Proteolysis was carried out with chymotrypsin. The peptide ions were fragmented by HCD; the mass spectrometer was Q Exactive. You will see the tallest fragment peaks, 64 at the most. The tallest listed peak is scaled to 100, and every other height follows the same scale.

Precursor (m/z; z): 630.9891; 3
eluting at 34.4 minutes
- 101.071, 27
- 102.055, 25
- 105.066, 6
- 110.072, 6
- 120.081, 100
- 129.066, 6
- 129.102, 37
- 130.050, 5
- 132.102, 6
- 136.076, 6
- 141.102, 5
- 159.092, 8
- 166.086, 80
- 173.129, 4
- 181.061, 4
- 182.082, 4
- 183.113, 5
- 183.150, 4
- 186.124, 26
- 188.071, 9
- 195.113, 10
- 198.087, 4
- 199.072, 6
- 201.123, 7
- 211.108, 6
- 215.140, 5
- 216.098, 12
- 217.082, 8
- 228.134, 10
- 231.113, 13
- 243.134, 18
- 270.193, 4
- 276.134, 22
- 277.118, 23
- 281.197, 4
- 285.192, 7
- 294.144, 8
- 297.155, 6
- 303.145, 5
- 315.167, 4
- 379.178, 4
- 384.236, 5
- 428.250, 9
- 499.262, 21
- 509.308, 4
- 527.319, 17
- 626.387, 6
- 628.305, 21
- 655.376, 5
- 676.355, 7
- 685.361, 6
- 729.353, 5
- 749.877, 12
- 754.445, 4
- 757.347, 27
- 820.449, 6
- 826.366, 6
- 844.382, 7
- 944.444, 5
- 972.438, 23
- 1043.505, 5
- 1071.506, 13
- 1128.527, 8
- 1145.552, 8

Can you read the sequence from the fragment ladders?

Taking the precursor at m/z 630.9891 with its charge of 3+, we get a neutral mass of 1889.945 Da.

From a start of water plus a proton (19.018), the y ions read from the C-terminal end:
y1 166.086: +147.068 = F
y2 294.144: +128.058 = Q
y(n) 820.449: +526.305 = residues left unassigned
Step from the last y ion to MH+: 1070.50 = residues left unassigned

The b series goes from the N-terminus, and its starting value is a proton (1.007):
b2 270.193: +269.186 = a gap (could be L/I + R, in either order)
b3 384.236: +114.043 = N
b4 499.262: +115.026 = D
b5 628.305: +129.043 = E
b6 757.347: +129.042 = E
b7 844.382: +87.035 = S
b8 972.438: +128.056 = Q
b9 1071.506: +99.068 = V
b10 1128.527: +57.021 = G

b 1128.527 plus y 294.144 differs from the neutral mass plus two protons by 469.29 = residues left unassigned

That gives [gap 269.186]NDEESQVG[gap 469.29]QF; these steps do not settle the rest.

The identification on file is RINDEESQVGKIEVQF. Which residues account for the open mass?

The gap of 269.186 is RI, calculated 269.185.
The gap of 469.29 is KIEV, calculated 469.290.
Its calculated mass is 1889.948 Da, and the precursor gives 1889.945.

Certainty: secure
Matched peaks: 101.071 imm Q | 102.055 imm E | 120.081 imm F | 166.086 y1 | 186.124 internal GK | 198.087 internal SQ-H2O | 199.072 internal ES-H2O | 215.140 internal IE-CO | 216.098 internal SQ | 217.082 internal ES | 228.134 internal IN | 243.134 internal IE | 270.193 b2 | 276.134 y2-H2O | 277.118 y2-NH3 | 285.192 internal VGK | 294.144 y2 | 297.155 internal SQV-H2O | 315.167 internal SQV | 379.178 b6^2 | 384.236 b3 | 428.250 internal GKIE | 499.262 b4 | 628.305 b5 | 676.355 b12-H2O^2 | 685.361 b12^2 | 729.353 a6 | 749.877 b13^2 | 757.347 b6 | 820.449 y7 | 826.366 b7-H2O | 844.382 b7 | 944.444 a8 | 972.438 b8 | 1043.505 a9 | 1071.506 b9 | 1128.527 b10